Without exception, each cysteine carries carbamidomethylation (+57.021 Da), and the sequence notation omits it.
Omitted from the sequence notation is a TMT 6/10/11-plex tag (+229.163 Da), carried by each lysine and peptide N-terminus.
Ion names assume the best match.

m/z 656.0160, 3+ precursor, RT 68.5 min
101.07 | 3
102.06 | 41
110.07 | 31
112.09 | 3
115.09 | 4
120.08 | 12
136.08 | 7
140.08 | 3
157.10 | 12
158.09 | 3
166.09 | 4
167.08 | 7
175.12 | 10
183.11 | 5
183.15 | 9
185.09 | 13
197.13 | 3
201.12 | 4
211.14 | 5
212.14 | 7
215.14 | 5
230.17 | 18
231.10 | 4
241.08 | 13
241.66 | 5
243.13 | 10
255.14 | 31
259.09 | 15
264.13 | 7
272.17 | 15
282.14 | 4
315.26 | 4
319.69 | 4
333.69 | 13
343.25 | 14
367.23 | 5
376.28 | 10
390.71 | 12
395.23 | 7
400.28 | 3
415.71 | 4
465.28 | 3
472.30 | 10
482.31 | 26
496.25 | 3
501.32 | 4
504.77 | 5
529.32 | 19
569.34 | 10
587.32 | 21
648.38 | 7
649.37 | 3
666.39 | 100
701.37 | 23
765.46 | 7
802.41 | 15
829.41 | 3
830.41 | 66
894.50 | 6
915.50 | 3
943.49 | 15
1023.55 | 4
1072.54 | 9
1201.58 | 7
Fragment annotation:
175.12  y1 +R
272.17  y2 +P
482.31  y4 +PL
241.66  y4++
569.34  y5 +S
666.39  y6 +P
765.46  y7 +V
894.50  y8 +E
1023.55  y9 +E
343.25  b1 +L
472.30  b2 +E
587.32  b3 +D
701.37  b4 +N
830.41  b5 +E
943.49  b6 +L
1072.54  b7 +E
1201.58  b8 +E
158.09  y1-NH3
255.14  y2-NH3
465.28  y4-NH3
648.38  y6-H2O
649.37  y6-NH3
315.26  a1
802.41  a5
915.50  a6
157.10  PS-CO internal
167.08  PS-H2O internal
183.15  PL-CO internal
185.09  PS internal
197.13  VP internal
211.14  PL internal
215.14  EL-CO internal
231.10  EE-CO internal
241.08  EE-H2O internal
243.13  EL internal
259.09  EE internal
264.13  PSP-H2O internal
282.14  PSP internal
395.23  PSPL internal
102.06  immonium E
112.09  immonium R-NH3
230.17  intact tag
Peptide: LEDNELEEVPSPLPR, 99%
Modified residues: only the fixed ones; Calculated mass: 1965.0258 Da; Precursor error: +0.2 ppm; Cleavages seen: 13 of 14; Source protein: Keratocan (KERA, O60938); Observed mass: 1965.026 Da; Specificity: one end was not made by the enzyme

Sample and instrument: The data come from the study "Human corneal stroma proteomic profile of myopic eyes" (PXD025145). Organism of origin: Homo sapiens. Peptides were produced with trypsin as the protease. Instrument: Q Exactive (fragmentation by HCD).